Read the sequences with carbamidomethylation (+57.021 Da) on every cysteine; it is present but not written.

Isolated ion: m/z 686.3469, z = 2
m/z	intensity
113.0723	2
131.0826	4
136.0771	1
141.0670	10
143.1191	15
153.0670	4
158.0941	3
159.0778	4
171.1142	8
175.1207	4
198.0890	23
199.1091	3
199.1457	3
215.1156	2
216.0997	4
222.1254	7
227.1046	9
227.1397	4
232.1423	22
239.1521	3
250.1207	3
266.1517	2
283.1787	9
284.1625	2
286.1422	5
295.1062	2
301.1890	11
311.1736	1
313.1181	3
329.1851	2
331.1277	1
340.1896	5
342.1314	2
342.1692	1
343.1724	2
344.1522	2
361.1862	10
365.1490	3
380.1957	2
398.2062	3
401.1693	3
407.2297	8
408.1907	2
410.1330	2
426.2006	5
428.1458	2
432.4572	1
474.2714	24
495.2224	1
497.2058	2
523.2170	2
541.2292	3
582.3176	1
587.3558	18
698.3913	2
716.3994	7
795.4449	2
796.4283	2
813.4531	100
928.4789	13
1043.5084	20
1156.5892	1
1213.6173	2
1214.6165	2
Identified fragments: a(2) (131.08), b(2)-H2O (141.07), internal-GL-CO (143.12), y(1)-NH3 (158.09), b(2) (159.08), internal-GL (171.11), y(1) (175.12), b(3)-H2O (198.09), internal-PE-CO (199.11), y(2)-NH3 (215.12), b(3) (216.10), internal-PE (227.10), y(2) (232.14), internal-GLD (286.14), a(4) (301.19), b(4)-H2O (311.17), b(4) (329.19), internal-PEI (340.19), internal-DPE (342.13), y(3)-H2O (343.17), y(3) (361.19), internal-GLDD (401.17), y(7)^2 (407.23), b(5)-H2O (426.20), y(4) (474.27), b(6)-H2O (541.23), internal-PEILE (582.32), y(5) (587.36), y(6)-H2O (698.39), y(6) (716.40), y(7)-H2O (795.44), y(7)-NH3 (796.43), y(7) (813.45), y(8) (928.48), y(9) (1043.51), y(10) (1156.59), y(11) (1213.62), y(11) M+1 (1214.62)
Hits:
1. GTGLDDPEILEGR: 99%
PTMs: none
Formula: C57H94N16O23
Precursor mass error: +8.4 ppm
Share of listed intensity explained: 84%
From protein: S-methyl-5'-thioadenosine phosphorylase (MTAP, Q13126)
Protein's organism: Homo sapiens
Measured neutral mass: 1370.679 Da
Stretches of unproven order: G1-T2

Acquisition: The material is from Homo sapiens. Peptide fragmentation: HCD.